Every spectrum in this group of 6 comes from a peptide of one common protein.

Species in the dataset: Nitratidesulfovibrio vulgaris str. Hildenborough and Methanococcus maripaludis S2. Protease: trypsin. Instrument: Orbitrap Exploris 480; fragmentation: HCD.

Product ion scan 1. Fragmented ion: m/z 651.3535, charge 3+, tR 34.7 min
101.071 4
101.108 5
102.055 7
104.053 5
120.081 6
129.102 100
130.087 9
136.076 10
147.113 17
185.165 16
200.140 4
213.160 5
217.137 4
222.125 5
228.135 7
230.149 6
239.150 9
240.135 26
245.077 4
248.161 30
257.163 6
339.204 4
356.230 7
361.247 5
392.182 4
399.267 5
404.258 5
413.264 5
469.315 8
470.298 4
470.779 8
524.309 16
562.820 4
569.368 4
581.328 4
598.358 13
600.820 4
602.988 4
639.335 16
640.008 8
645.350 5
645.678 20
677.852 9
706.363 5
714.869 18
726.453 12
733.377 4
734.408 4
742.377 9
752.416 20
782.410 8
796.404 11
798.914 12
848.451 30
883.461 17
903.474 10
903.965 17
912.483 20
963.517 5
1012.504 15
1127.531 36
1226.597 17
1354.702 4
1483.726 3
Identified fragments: 147.113 = y1 +K; 248.161 = y2 +T; 361.247 = y3 +I; 524.309 = y4 +Y; 639.335 = y5 +D; 752.416 = y6 +L; 883.461 = y7 +M; 1012.504 = y8 +E; 1127.531 = y9 +D; 1226.597 = y10 +V; 1354.702 = y11 +K; 677.852 = y11(2+); 1483.726 = y12 +E; 742.377 = y12(2+); 798.914 = y13(2+) +I; 848.451 = y14(2+) +V; 912.483 = y15(2+) +Q; 257.163 = b2 +KQ; 356.230 = b3 +V; 469.315 = b4 +I; 598.358 = b5 +E; 726.453 = b6 +K; 413.264 = b7(2+) +V; 470.779 = b8(2+) +D; 600.820 = b10(2+) +EM; 714.869 = b12(2+) +LD; 796.404 = b13(2+) +Y; 903.474 = b15(2+) +IT; 129.102 = y1-H2O; 130.087 = y1-NH3; 230.149 = y2-H2O; 734.408 = y6-H2O; 903.965 = y15-NH3(2+); 239.150 = b2-H2O; 240.135 = b2-NH3; 339.204 = b3-NH3; 581.328 = b5-NH3; 404.258 = b7-H2O(2+); 706.363 = b12-NH3(2+); 101.108 = a1; 645.350 = parent-H2O(3+); 645.678 = parent-NH3(3+); 185.165 = int. VI-CO; 200.140 = int. QV-CO; 213.160 = int. VI; 228.135 = int. QV; 245.077 = int. DE; 392.182 = int. LDY; 470.298 = int. VIEK; 101.071 = imm(Q); 102.055 = imm(E); 104.053 = imm(M); 136.076 = imm(Y)
First choice: KQVIEKVDEMLDYITK (0.99)

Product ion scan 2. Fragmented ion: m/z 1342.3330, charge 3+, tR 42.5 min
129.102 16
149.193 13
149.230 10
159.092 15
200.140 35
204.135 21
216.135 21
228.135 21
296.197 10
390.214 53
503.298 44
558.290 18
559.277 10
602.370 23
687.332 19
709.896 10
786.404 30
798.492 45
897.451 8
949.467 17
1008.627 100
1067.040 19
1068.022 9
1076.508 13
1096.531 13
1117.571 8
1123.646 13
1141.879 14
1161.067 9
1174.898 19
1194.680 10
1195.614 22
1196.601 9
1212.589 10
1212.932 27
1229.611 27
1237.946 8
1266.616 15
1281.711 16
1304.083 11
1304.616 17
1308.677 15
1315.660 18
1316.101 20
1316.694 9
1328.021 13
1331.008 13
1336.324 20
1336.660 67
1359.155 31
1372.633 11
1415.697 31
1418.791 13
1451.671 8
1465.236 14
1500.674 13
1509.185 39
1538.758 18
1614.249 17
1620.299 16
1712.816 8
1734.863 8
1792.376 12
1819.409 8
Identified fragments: 204.135 = y2 +GK; 390.214 = y3 +W; 503.298 = y4 +L; 602.370 = y5 +V; 798.492 = y7 +PV; 1008.627 = y9 +PL; 1123.646 = y10 +D; 1194.680 = y11 +A; 1281.711 = y12 +S; 1418.791 = y13 +H; 709.896 = y13(2+); 897.451 = y16(2+) +EMD; 1067.040 = y19(2+) +PIE; 1117.571 = y20(2+) +T; 1161.067 = y21(2+) +S; 1229.611 = y22(2+) +H; 1359.155 = y25(2+) +SGD; 1415.697 = y26(2+) +L; 1465.236 = y27(2+) +V; 1538.758 = y28(2+) +F; 1620.299 = y29(2+) +Y; 1266.616 = y34(3+); 228.135 = b2 +NI; 558.290 = b5 +SKD; 687.332 = b6 +E; 786.404 = b7 +V; 949.467 = b8 +Y; 1096.531 = b9 +F; 1195.614 = b10 +V; 1308.677 = b11 +L; 1372.633 = b24(2+); 1451.671 = b26(2+) +SA; 1509.185 = b27(2+) +D; 1614.249 = b29(2+) +PL; 129.102 = y1-H2O; 1500.674 = b27-NH3(2+); 200.140 = a2; 1336.324 = parent-H2O(3+); 1336.660 = parent-NH3(3+); 216.135 = int. SK; 296.197 = int. PVV; 159.092 = imm(W)
First choice: NISKDEVYFVLSGDHSTPIEEMDHSADPLPVVLWGK (0.99)

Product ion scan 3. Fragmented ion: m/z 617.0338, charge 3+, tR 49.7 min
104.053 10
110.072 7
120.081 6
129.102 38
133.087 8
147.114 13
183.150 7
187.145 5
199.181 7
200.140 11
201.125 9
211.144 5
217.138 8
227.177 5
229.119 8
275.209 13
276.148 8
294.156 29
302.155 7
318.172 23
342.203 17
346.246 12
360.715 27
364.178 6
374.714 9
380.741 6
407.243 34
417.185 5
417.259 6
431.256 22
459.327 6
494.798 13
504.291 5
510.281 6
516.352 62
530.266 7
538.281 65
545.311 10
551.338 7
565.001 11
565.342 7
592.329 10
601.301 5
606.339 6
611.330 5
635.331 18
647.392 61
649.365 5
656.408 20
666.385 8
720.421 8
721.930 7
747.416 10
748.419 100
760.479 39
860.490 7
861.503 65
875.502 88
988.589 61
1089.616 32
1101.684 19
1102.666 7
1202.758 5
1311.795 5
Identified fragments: 147.114 = y1 +K; 275.209 = y2 +K; 346.246 = y3 +A; 459.327 = y4 +L; 516.352 = y5 +G; 647.392 = y6 +M; 760.479 = y7 +L; 380.741 = y7(2+); 875.502 = y8 +D; 988.589 = y9 +L; 494.798 = y9(2+); 1101.684 = y10 +L; 551.338 = y10(2+); 1311.795 = y12 +PI; 656.408 = y12(2+); 721.930 = y13(2+) +M; 565.001 = y15(3+) +HI; 294.156 = b3 +GVH; 407.243 = b4 +I; 538.281 = b5 +M; 635.331 = b6 +P; 318.172 = b6(2+); 748.419 = b7 +I; 374.714 = b7(2+); 861.503 = b8 +L; 431.256 = b8(2+); 1089.616 = b10 +LD; 545.311 = b10(2+); 276.148 = b3-H2O; 129.102 = a2; 720.421 = a7; 183.150 = int. PI-CO; 199.181 = int. IL-CO; 200.140 = int. AK; 201.125 = int. LD-CO; 211.144 = int. PI; 227.177 = int. IL; 229.119 = int. LD; 302.155 = int. LMG; 342.203 = int. LLD; 104.053 = imm(M); 110.072 = imm(H)
First choice: GVHIMPILLDLMGLAKK (0.99)

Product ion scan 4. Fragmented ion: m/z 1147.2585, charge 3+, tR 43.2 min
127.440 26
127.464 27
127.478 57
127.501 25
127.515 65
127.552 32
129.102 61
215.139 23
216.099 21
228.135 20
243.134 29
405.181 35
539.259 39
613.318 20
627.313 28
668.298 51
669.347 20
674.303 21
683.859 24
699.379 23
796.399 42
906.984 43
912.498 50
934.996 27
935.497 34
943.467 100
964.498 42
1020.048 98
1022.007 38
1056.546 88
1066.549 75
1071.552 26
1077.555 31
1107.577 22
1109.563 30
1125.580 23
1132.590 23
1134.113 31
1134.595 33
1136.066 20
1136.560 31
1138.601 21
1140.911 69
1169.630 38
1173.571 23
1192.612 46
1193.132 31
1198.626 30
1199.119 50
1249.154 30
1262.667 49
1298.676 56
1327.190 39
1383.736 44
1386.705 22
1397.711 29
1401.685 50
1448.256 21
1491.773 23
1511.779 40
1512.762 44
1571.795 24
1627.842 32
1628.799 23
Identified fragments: 539.259 = y5; 668.298 = y6 +E; 796.399 = y7 +K; 943.467 = y8 +F; 1056.546 = y9 +I; 1169.630 = y10 +I; 1298.676 = y11 +E; 699.379 = y12(2+) +V; 1512.762 = y13 +D; 934.996 = y16(2+) +KID; 1020.048 = y18(2+) +GL; 1077.555 = y19(2+) +D; 1134.113 = y20(2+) +L; 1198.626 = y21(2+) +E; 1262.667 = y22(2+) +K; 1327.190 = y23(2+) +E; 1383.736 = y24(2+) +L; 1448.256 = y25(2+) +E; 1491.773 = y26(2+) +S; 1066.549 = y28(3+) +NT; 1109.563 = y29(3+) +E; 243.134 = b2 +IE; 674.303 = b6; 1173.571 = b10; 1401.685 = b12 +LD; 1571.795 = b14 +GL; 906.984 = b16(2+) +KI; 964.498 = b17(2+) +D; 1022.007 = b18(2+) +D; 1071.552 = b19(2+) +V; 1136.066 = b20(2+) +E; 1192.612 = b21(2+) +I; 1249.154 = b22(2+) +I; 1125.580 = y20-NH3(2+); 215.139 = a2; 216.099 = int. NT; 935.497 = y16(2+) iso1; 1136.560 = b20(2+) iso1; 1199.119 = y21(2+) iso1
First choice: IENTSELEKELDGLKIDDVEIIFKESGGYR (0.99)

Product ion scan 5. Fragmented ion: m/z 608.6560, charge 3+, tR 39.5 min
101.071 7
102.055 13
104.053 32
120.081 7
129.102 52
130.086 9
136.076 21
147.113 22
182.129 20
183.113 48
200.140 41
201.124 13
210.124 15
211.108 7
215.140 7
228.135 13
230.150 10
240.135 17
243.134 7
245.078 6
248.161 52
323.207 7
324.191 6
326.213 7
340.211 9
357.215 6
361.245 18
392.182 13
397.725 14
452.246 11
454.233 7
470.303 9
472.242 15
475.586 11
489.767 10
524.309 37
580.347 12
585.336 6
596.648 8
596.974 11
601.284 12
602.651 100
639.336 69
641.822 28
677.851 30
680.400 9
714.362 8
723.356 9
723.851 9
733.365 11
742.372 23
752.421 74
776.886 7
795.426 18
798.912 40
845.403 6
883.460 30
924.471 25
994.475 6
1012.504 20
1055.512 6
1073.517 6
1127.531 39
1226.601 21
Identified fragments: 147.113 = y1 +K; 248.161 = y2 +T; 361.245 = y3 +I; 524.309 = y4 +Y; 639.336 = y5 +D; 752.421 = y6 +L; 883.460 = y7 +M; 1012.504 = y8 +E; 1127.531 = y9 +D; 1226.601 = y10 +V; 677.851 = y11(2+) +K; 742.372 = y12(2+) +E; 798.912 = y13(2+) +I; 228.135 = b2 +QV; 129.102 = y1-H2O; 130.086 = y1-NH3; 230.150 = y2-H2O; 733.365 = y12-H2O(2+); 210.124 = b2-H2O; 211.108 = b2-NH3; 323.207 = b3-H2O; 324.191 = b3-NH3; 580.347 = b5-H2O; 680.400 = b6-NH3; 340.211 = b6-H2O(2+); 795.426 = b7-NH3; 397.725 = b7-H2O(2+); 924.471 = b8-NH3; 1055.512 = b9-NH3; 641.822 = b11-H2O(2+); 723.356 = b12-H2O(2+); 723.851 = b12-NH3(2+); 101.071 = a1; 200.140 = a2; 602.651 = parent-H2O(3+); 215.140 = int. IT; 243.134 = int. IE; 245.078 = int. DE; 357.215 = int. EKV; 392.182 = int. LDY; 472.242 = int. EKVD; 102.055 = imm(E); 104.053 = imm(M); 136.076 = imm(Y)
First choice: QVIEKVDEMLDYITK (0.99)

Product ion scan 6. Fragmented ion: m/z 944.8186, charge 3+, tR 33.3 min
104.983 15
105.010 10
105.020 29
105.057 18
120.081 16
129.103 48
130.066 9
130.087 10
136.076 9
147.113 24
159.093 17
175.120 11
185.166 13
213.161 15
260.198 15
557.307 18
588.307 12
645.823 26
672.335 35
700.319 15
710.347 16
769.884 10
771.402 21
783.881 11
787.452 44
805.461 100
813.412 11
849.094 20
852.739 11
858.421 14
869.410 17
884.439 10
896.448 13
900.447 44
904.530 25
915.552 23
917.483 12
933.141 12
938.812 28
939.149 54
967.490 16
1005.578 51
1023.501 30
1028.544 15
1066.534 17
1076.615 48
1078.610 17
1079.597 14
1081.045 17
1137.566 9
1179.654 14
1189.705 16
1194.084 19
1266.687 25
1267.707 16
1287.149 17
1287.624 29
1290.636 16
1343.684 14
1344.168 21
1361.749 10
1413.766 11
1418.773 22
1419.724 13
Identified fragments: 147.113 = y1 +K; 260.198 = y2 +I; 787.452 = y7; 915.552 = y8 +K; 1078.610 = y9 +Y; 1179.654 = y10 +T; 1266.687 = y11 +S; 1413.766 = y12 +F; 1081.045 = y18(2+); 557.307 = b5; 672.335 = b6 +D; 771.402 = b7 +V; 900.447 = b8 +E; 1028.544 = b9 +K; 588.307 = b10(2+) +F; 1290.636 = b11 +D; 645.823 = b11(2+); 710.347 = b12(2+) +E; 783.881 = b13(2+) +F; 1023.501 = b17(2+); 1194.084 = b21(2+); 1343.684 = b23(2+) +WI; 129.103 = y1-H2O; 130.087 = y1-NH3; 869.410 = b15-NH3(2+); 938.812 = parent-H2O(3+); 939.149 = parent-NH3(3+); 120.081 = imm(F); 136.076 = imm(Y); 159.093 = imm(W)
First choice: SVRVDDVEKFDEFSTYKGGLNWIK (0.99)
Likely co-fragmented peptide: VLEEGGDLATVPSIAYVR/2 at m/z 945.01, with 175.120 = y1; 213.161 = b2; 700.319 = b7; 805.461 = y7; 884.439 = b9; 904.530 = y8; 1005.578 = y9; 1076.615 = y10; 1189.705 = y11; 1361.749 = y13; 1418.773 = y14

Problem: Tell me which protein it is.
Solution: 2,3-bisphosphoglycerate-independent phosphoglycerate mutase (apgM, Q6LXB3, Methanococcus maripaludis).

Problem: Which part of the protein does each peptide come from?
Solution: IENTSELEKELDGLKIDDVEIIFKESGGYR (113-142), KQVIEKVDEMLDYITK (311-326), QVIEKVDEMLDYITK (312-326), NISKDEVYFVLSGDHSTPIEEMDHSADPLPVVLWGK (327-362), SVRVDDVEKFDEFSTYKGGLNWIK (363-386), GVHIMPILLDLMGLAKK (387-403).

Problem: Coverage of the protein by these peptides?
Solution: In residues: 123 of 406, or 30%.